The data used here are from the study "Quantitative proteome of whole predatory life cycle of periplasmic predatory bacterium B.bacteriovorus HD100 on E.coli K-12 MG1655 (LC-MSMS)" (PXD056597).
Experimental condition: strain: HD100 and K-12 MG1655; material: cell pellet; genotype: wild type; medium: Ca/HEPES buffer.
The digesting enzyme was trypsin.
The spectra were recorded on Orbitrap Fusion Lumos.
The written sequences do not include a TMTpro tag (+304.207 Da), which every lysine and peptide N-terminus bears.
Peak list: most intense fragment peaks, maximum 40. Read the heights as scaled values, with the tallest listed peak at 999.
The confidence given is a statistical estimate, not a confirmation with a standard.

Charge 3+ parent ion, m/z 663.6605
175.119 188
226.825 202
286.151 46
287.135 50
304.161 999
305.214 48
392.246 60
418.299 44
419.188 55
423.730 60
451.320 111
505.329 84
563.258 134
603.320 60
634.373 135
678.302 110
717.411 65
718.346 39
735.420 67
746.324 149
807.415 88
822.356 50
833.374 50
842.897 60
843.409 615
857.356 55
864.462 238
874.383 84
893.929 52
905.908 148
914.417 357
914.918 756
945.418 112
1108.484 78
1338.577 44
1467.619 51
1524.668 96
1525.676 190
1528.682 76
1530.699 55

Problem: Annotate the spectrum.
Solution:
175.119: y1 +R
304.161: y2 +E
419.188: y3 +D
563.258: y9^2+
678.302: y11^2+ +TE
392.246: b1 +S
505.329: b2 +I
634.373: b3 +E
735.420: b4 +T
864.462: b5 +E
843.409: b12^2+
286.151: y2-H2O
287.135: y2-NH3
746.324: y6-NH3
874.383: y7-NH3
945.418: y8-NH3
1108.484: y9-NH3
1338.577: y11-NH3
1467.619: y12-NH3
717.411: b4-H2O
305.214: intact tag

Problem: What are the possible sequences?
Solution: SIETEYAQGMRDER
P(correct): 0.99

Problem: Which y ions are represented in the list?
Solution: y1, y2, y3, y9 and y11.

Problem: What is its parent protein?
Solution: Uncharacterized protein (Bd3802, Q6MGW7), residues 40 to 53.